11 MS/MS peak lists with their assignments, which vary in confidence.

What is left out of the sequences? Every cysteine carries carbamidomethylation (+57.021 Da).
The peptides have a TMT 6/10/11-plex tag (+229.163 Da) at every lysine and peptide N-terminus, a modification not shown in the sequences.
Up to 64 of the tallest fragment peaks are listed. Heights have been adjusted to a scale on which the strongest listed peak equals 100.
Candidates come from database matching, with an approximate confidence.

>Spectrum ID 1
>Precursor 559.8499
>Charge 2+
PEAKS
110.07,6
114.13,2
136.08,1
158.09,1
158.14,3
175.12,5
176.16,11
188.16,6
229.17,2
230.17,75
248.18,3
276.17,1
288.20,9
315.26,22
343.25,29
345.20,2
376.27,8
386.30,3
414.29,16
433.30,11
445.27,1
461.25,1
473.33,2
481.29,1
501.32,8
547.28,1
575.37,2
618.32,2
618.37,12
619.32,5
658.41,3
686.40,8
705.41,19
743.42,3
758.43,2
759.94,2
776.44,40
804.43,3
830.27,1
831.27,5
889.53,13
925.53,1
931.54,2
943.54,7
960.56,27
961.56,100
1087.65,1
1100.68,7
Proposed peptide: IASGQGK
Probability correct: 0.65
Observed mass: 1117.685 Da
Ions assigned: 230.17 = tag ion; 315.26 = a1; 343.25 = b1; 376.27 = y1; 386.30 = a2; 414.29 = b2; 433.30 = y2; 473.33 = a3; 501.32 = b3; 618.37 = y4; 658.41 = a5; 686.40 = b5; 705.41 = y5; 743.42 = b6; 758.43 = y6-H2O; 776.44 = y6

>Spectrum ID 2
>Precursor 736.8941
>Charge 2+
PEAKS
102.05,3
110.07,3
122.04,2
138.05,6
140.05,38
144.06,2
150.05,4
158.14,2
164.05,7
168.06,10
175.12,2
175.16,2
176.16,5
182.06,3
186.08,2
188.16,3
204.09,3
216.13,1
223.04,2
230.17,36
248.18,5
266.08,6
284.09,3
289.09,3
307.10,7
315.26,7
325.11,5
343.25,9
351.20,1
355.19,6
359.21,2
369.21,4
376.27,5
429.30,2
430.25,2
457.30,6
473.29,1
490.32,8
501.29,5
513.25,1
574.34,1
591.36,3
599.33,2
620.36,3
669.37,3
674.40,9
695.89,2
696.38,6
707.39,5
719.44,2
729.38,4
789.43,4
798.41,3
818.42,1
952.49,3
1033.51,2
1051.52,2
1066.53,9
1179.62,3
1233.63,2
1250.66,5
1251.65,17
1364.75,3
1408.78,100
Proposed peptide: INYDM(+15.99)TNK
Probability correct: 0.75
Observed mass: 1471.774 Da
Ions assigned: 230.17 = tag ion; 315.26 = a1; 343.25 = b1; 376.27 = y1; 429.30 = a2; 457.30 = b2; 473.29 = y2-NH3; 490.32 = y2; 574.34 = y3-NH3; 591.36 = y3; 620.36 = b3; 674.40 = y4-CH4SO; 789.43 = y5-CH4SO; 818.42 = b5-CH4SO; 952.49 = y6-CH4SO; 1033.51 = b7-CH4SO; 1066.53 = y7-CH4SO

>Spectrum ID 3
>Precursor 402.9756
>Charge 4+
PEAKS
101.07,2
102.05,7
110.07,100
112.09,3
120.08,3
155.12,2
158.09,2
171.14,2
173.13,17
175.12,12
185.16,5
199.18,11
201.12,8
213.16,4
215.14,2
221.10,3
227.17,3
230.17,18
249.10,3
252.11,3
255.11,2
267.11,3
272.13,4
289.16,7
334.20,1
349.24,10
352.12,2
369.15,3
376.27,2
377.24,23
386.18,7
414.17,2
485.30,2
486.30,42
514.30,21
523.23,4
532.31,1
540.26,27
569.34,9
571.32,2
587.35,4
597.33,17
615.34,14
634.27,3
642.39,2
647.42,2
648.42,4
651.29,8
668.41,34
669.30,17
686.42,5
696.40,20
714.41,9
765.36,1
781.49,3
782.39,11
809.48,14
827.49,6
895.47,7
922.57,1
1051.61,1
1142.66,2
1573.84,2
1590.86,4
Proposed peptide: FHTVLIEHNNR
Probability correct: 0.99
Calculated monoisotopic mass: 1607.8735 Da
Error: -0.1 ppm
Cleavages seen: 9 of 10
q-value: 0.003
Observed mass: 1607.873 Da
Ions assigned: 102.05 = immonium E; 110.07 = immonium H; 112.09 = immonium R-NH3; 120.08 = immonium F; 158.09 = y1-NH3; 173.13 = int. TV-CO; 175.12 = y1; 185.16 = int. VL-CO; 199.18 = int. LI-CO; 201.12 = int. TV; 213.16 = int. VL; 227.17 = int. LI; 230.17 = tag ion; 249.10 = int. EH-H2O; 252.11 = int. HN; 267.11 = int. EH; 272.13 = y2-NH3; 289.16 = y2; 349.24 = a1; 377.24 = b1; 386.18 = y3-NH3; 486.30 = a2; 514.30 = b2; 523.23 = y4-NH3; 540.26 = y4; 587.35 = a3; 597.33 = b3-H2O; 615.34 = b3; 651.29 = y5-H2O; 669.30 = y5; 686.42 = a4; 696.40 = b4-H2O; 714.41 = b4; 765.36 = y6-NH3; 782.39 = y6; 809.48 = b5-H2O; 827.49 = b5; 895.47 = y7; 922.57 = b6-H2O; 1051.61 = b7-H2O

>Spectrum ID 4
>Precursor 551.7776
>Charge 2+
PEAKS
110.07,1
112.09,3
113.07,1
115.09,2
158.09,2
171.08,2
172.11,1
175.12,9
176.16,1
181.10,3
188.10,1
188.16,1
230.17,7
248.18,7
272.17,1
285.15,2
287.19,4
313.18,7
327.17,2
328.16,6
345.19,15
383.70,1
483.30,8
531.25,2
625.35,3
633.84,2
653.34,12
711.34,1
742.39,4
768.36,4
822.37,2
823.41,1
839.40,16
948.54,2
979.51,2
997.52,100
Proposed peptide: no confident match
Observed mass: 1101.541 Da

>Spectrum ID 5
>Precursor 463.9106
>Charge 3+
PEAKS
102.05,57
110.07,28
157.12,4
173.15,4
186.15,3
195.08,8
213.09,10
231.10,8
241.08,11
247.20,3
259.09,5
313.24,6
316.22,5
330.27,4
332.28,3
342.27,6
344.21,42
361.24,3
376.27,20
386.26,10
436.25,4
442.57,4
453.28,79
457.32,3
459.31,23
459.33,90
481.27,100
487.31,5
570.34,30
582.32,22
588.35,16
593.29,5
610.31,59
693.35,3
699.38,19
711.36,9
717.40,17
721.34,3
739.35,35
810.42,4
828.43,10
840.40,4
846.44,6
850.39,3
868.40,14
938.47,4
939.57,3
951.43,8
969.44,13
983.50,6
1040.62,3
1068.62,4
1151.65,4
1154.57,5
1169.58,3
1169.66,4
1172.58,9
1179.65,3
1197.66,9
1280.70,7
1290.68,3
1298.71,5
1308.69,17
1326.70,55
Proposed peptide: no confident match
Observed mass: 1388.710 Da

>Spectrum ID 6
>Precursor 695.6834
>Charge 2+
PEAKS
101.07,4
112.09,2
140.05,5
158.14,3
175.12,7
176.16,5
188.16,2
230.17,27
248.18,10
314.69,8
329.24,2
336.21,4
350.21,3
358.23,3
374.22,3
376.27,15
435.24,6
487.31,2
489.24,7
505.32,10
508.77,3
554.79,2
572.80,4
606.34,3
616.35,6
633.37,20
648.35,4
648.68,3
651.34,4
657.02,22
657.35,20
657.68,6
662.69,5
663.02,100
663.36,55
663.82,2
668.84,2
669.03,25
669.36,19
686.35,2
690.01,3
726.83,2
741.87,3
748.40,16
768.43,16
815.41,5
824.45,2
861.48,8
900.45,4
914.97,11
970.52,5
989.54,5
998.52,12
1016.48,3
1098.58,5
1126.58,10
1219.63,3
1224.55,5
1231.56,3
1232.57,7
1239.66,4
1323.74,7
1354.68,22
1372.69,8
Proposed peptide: unassigned
Observed mass: 1389.352 Da

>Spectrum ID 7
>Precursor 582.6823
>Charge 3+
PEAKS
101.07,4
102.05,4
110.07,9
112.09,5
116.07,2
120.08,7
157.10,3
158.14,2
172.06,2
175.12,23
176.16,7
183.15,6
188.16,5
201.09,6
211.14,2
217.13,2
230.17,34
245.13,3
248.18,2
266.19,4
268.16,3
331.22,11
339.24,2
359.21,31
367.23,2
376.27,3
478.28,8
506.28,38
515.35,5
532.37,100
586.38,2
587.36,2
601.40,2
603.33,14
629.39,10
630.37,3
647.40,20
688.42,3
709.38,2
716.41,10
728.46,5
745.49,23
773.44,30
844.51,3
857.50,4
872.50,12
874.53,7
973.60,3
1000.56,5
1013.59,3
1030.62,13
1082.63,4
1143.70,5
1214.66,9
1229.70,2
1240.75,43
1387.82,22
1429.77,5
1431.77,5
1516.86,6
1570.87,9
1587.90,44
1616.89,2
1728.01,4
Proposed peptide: no confident match
Observed mass: 1745.025 Da

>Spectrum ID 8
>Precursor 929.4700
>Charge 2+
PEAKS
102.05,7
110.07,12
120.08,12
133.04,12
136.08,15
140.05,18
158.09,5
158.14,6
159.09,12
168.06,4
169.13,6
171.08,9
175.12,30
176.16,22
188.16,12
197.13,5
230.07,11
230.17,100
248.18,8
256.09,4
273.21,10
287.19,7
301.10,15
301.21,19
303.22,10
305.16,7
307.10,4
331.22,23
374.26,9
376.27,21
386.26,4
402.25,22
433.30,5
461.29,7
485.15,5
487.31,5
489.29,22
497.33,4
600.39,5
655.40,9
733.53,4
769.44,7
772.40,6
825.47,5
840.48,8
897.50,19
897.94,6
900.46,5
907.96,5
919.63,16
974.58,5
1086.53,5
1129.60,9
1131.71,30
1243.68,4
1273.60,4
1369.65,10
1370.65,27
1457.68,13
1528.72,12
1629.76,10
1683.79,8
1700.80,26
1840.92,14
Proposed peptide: TASPGEQYSWSLFR
Probability correct: 0.90
Calculated monoisotopic mass: 1856.9260 Da
Error: -0.3 ppm
Cleavages seen: 6 of 13
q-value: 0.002
Observed mass: 1856.925 Da
Ions assigned: 102.05 = immonium E; 120.08 = immonium F; 136.08 = immonium Y; 158.09 = y1-NH3; 159.09 = immonium W; 175.12 = y1; 230.17 = tag ion; 303.22 = a1; 305.16 = y2-NH3; 331.22 = b1; 374.26 = a2; 402.25 = b2; 461.29 = a3; 489.29 = b3; 772.40 = b6; 900.46 = b7; 1086.53 = y8; 1369.65 = y11

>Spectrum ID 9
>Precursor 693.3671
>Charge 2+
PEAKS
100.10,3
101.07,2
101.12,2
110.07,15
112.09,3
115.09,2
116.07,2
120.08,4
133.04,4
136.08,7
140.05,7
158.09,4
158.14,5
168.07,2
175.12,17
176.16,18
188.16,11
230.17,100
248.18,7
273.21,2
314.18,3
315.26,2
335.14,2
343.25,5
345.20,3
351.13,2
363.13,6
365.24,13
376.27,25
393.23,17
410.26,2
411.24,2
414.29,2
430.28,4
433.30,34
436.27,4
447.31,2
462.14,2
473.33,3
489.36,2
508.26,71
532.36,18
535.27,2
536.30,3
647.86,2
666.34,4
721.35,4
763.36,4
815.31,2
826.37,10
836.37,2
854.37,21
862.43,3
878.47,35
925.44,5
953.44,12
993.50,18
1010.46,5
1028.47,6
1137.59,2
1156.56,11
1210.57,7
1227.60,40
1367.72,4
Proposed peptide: YDWCVGK
Probability correct: 0.60
Observed mass: 1384.720 Da
Ions assigned: 133.04 = immonium C(cam); 136.08 = immonium Y; 230.17 = tag ion; 365.24 = a1; 376.27 = y1; 393.23 = b1; 433.30 = y2; 462.14 = int. DWC; 508.26 = b2; 532.36 = y3; 666.34 = a3; 826.37 = a4; 854.37 = b4; 878.47 = y5; 925.44 = a5; 953.44 = b5; 993.50 = y6; 1010.46 = b6

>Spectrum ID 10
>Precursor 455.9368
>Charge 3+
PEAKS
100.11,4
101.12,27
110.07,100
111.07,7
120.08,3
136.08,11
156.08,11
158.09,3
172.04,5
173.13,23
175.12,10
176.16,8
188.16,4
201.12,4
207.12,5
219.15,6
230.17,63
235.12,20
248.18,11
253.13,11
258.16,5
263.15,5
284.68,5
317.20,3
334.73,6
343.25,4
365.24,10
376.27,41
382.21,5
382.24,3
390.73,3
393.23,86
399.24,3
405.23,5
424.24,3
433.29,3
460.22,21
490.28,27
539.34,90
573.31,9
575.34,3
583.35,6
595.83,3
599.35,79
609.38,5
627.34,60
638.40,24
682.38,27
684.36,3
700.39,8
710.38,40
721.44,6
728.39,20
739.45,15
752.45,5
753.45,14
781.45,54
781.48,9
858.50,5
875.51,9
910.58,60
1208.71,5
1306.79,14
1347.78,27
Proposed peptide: YPHTVYK
Probability correct: 0.95
Calculated monoisotopic mass: 1364.7858 Da
Error: +2.0 ppm
Cleavages seen: 6 of 6
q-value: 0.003
Observed mass: 1364.789 Da
Ions assigned: 110.07 = immonium H; 111.07 = immonium H isotope; 136.08 = immonium Y; 173.13 = int. TV-CO; 201.12 = int. TV; 207.12 = int. PH-CO; 230.17 = tag ion; 235.12 = int. PH; 365.24 = a1; 376.27 = y1; 393.23 = b1; 405.23 = b5-H2O 2+; 490.28 = b2; 539.34 = y2; 599.35 = a3; 627.34 = b3; 638.40 = y3; 700.39 = a4; 710.38 = b4-H2O; 721.44 = y4-H2O; 728.39 = b4; 739.45 = y4; 858.50 = y5-H2O

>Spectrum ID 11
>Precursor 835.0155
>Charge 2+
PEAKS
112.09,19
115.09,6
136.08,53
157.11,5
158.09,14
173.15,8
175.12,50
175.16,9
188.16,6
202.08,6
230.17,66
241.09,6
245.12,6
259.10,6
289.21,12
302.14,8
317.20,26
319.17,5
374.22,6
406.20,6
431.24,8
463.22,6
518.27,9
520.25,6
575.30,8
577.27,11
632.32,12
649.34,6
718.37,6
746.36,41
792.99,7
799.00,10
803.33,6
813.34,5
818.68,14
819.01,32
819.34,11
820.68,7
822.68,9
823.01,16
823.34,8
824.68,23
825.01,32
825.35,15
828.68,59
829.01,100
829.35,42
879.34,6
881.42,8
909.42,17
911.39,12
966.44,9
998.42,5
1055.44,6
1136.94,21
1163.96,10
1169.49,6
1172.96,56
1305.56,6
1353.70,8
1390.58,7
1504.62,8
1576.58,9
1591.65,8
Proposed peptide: no confident match
Observed mass: 1668.016 Da

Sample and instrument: The analysed material came from Nematostella vectensis. Cleavage enzyme: trypsin. Spectra were acquired on Q Exactive.